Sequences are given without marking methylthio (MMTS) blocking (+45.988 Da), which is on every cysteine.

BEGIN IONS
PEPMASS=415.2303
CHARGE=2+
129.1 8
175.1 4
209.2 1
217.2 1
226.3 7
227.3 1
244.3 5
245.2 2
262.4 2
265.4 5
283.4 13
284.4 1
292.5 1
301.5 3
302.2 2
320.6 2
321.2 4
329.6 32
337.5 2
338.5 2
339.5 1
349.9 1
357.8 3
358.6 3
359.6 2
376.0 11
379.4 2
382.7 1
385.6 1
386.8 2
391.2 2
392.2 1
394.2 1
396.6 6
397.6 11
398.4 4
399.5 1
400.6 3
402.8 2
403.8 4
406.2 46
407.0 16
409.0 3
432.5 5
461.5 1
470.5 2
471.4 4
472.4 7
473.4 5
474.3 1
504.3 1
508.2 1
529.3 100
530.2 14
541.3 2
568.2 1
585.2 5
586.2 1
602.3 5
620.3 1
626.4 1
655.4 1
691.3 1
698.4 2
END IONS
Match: GDKPGISR (0.98)
Modifications: none | Matched intensity: 59% | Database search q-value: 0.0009 | Taxon: Bemisia tabaci | Precursor neutral mass: 828.446 Da | Residues whose order the peaks leave open: G1-D2, G5-S7
Assigned peaks:
y1 175.1
y2-H2O 244.3
y5²⁺ 265.4
b3-H2O 283.4
b3 301.5
y6²⁺ 329.6
parent-H2O²⁺ 406.2
y4 432.5
y5 529.3
y5+i 530.2

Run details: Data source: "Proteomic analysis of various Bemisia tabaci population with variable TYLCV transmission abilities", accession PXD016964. The biological material was derived from Bemisia tabaci. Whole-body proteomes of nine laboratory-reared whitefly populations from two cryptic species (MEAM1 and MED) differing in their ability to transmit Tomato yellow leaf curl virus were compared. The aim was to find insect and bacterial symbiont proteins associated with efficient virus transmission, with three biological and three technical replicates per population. Digestion was done with trypsin. Instrument | LTQ Orbitrap Velos. MS2 resolution: low (0.5 m/z tolerance).